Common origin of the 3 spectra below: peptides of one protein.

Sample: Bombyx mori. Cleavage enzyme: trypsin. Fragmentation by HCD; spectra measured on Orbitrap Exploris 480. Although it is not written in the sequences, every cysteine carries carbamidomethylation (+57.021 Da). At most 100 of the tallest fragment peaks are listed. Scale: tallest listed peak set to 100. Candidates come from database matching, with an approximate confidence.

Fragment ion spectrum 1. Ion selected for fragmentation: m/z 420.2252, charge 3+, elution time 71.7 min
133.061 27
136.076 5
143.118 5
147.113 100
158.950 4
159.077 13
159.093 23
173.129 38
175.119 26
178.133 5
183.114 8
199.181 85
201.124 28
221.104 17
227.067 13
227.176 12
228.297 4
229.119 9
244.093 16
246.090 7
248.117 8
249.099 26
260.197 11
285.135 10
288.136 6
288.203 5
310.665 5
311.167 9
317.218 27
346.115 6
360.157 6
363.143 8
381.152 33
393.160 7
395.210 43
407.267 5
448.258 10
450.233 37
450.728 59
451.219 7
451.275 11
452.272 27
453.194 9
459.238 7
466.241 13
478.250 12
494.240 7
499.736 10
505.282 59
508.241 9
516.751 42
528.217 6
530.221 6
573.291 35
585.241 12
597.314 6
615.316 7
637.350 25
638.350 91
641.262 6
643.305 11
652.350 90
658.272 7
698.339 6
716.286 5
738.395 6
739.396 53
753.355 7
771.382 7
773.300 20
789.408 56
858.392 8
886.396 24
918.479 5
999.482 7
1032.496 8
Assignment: LLDQHFGMGLK (confidence 99%)
Peaks accounted for:
147.11 y1
199.18 a2
201.12 int. LD-28
227.18 b2
229.12 int. LD
244.09 int. DQ
246.09 int. GMG
260.20 y2
285.14 int. HF
317.22 y3
381.15 int. DQH
393.16 int. FGMG
395.21 y7^2
448.26 y4
450.73 y8-17^2
459.24 y8^2
494.24 int. LDQH
505.28 y5
508.24 y9-17^2
516.75 y9^2
528.22 int. DQHF
573.29 y10^2
652.35 y6
789.41 y7
999.48 b9
1032.50 y9

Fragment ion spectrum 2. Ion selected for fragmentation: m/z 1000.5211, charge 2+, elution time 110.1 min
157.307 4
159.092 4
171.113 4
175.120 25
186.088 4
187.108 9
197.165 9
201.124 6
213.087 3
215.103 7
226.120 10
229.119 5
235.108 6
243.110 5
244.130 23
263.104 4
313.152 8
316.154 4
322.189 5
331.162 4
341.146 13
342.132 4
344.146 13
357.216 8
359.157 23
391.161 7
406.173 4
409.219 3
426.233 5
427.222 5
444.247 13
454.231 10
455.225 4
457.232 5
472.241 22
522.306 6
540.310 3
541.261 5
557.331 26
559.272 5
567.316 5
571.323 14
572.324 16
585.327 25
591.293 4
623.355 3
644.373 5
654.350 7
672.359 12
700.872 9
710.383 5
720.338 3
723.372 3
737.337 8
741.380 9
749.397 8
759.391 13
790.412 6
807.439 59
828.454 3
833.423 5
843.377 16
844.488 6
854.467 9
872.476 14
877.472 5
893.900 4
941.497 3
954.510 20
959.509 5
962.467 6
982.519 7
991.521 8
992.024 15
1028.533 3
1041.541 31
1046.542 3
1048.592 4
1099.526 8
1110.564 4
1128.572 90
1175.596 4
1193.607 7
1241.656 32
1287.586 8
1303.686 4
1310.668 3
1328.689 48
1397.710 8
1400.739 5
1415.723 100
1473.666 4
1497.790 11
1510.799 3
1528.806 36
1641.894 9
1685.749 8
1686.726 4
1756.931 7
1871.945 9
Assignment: KDDLLSSISSFPSTSLFR (confidence 99%)
Peaks accounted for:
175.12 y1
201.12 int. LS
226.12 b2-18
229.12 int. DL
235.11 int. SF
244.13 b2
322.19 y2
331.16 a3
341.15 b3-18
342.13 b3-17
344.15 int. DDL
359.16 b3
444.25 a4
454.23 b4-18
457.23 int. DDLL
472.24 b4
522.31 y4
557.33 a5
567.32 b5-18
585.33 b5
623.36 y5
654.35 b6-18
672.36 b6
710.38 y6
741.38 b7-18
759.39 b7
790.41 y7-17
807.44 y7
854.47 b8-18
872.48 b8
941.50 b9-18
954.51 y8
959.51 b9
991.52 precursor-18^2
992.02 precursor-18^2+i
1028.53 b10-18
1041.54 y9
1046.54 b10
1110.56 y10-18
1128.57 y10
1175.60 b11-18
1193.61 b11
1241.66 y11
1310.67 y12-18
1328.69 y12
1397.71 y13-18
1415.72 y13
1510.80 y14-18
1528.81 y14
1641.89 y15
1756.93 y16
1871.95 y17

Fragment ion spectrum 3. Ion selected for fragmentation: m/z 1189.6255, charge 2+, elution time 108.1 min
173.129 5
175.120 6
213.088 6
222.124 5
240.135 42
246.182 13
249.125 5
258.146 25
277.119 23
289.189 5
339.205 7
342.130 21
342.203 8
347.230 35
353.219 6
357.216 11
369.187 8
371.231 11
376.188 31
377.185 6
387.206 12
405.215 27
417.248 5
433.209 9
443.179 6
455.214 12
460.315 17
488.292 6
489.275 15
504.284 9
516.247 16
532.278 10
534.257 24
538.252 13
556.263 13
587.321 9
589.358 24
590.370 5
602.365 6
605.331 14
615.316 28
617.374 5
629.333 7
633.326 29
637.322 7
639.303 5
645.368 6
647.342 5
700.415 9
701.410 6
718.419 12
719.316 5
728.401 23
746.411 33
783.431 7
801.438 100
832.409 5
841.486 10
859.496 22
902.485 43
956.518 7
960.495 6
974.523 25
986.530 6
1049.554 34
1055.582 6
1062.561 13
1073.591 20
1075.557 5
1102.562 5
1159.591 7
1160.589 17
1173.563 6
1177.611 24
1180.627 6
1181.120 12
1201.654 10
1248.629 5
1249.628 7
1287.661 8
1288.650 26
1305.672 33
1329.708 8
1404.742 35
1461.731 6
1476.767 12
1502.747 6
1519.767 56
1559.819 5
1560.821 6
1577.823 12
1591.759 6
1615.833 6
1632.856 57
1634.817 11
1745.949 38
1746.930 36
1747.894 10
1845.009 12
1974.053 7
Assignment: EKFEVILDVQQFTPDEITVK (confidence 99%)
Peaks accounted for:
213.09 int. PD
240.14 b2-18
246.18 y2
249.13 int. FT
258.15 b2
277.12 int. FE
342.13 int. PDE
342.20 int. EVI
347.23 y3
376.19 int. FEV
377.19 int. QFT
387.21 b3-18
405.22 b3
443.18 int. TPDE
455.21 int. PDEI
460.32 y4
489.28 int. FEVI
504.28 int. KFEV
516.25 b4-18
534.26 b4
556.26 int. PDEIT
589.36 y5
605.33 a5
615.32 b5-18
633.33 b5
718.42 a6
728.40 b6-18
746.41 b6
783.43 y7-18
801.44 y7
841.49 b7-18
859.50 b7
902.49 y8
956.52 b8-18
974.52 b8
1049.55 y9
1055.58 b9-18
1073.59 b9
1160.59 y10-17
1177.61 y10
1180.63 precursor-18^2
1181.12 precursor-17^2
1201.65 b10
1287.66 y11-18
1288.65 y11-17
1305.67 y11
1329.71 b11
1404.74 y12
1476.77 b12
1502.75 y13-17
1519.77 y13
1559.82 b13-18
1560.82 b13-18+i
1577.82 b13
1615.83 y14-17
1632.86 y14
1745.95 y15
1845.01 y16
1974.05 y17

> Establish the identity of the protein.
Heat shock protein 1 (778468, Q1HPN2).

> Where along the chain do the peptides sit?
LLDQHFGMGLK (24-34), KDDLLSSISSFPSTSLFR (35-52), EKFEVILDVQQFTPDEITVK (77-96).

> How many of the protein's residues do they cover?
In residues: 49 of 198, or 25%.